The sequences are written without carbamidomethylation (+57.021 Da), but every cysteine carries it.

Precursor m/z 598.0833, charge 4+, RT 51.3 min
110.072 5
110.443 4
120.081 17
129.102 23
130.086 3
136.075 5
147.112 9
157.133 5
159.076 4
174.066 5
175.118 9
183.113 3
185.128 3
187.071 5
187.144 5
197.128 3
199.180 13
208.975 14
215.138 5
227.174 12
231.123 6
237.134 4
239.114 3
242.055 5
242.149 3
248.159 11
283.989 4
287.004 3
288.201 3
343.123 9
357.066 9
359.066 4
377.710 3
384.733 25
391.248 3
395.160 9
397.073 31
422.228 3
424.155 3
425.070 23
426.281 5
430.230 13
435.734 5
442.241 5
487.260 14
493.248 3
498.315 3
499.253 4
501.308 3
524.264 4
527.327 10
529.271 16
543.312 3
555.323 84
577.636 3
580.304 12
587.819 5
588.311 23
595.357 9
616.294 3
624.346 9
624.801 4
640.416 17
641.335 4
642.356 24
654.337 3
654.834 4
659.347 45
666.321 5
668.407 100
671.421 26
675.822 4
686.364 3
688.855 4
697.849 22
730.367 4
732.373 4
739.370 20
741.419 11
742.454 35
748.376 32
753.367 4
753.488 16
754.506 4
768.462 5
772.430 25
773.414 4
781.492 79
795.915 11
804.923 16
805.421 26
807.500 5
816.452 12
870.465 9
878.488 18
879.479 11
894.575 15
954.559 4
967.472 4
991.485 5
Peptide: RGIVELLLTSDGEKHVLSGHTK, 0.99
Modifications: none | Formula: C104H177N31O33 | Intensity explained: 56% | Cleavages seen: 14 of 21 | Organism: Homo sapiens
Annotation: 668.407 b6; 555.323 b5; 781.492 b7; 748.376 y14++; 805.421 y15++ M+1; 642.356 y6; 588.311 y11-NH3++; 129.102 y1-H2O; 697.849 y13++; 739.370 y14-H2O++; 878.488 y8; 640.416 a6; 529.271 y5; 804.923 y15++; 894.575 b8; 199.180 internal-LL-CO; 227.174 internal-LL; 795.915 y15-H2O++; 248.159 y2; 741.419 y7; 527.327 a5; 147.112 y1; 624.346 y6-H2O; 215.138 internal-LT; 187.071 internal-GE; 426.281 b4; 110.072 imm H; 442.241 y4; 187.144 internal-LT-CO; 587.819 y11-H2O++; 499.253 y14+++; 654.834 y12++ M+1; 237.134 internal-HV; 159.076 internal-GE-CO; 239.114 internal-HT; 391.248 b7++; 498.315 b9++; 197.128 internal-LT-H2O; 654.337 y12++; 130.086 y1-NH3

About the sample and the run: Organism(s): Homo sapiens. Proteolysis: trypsin. Precursor fragmentation: HCD.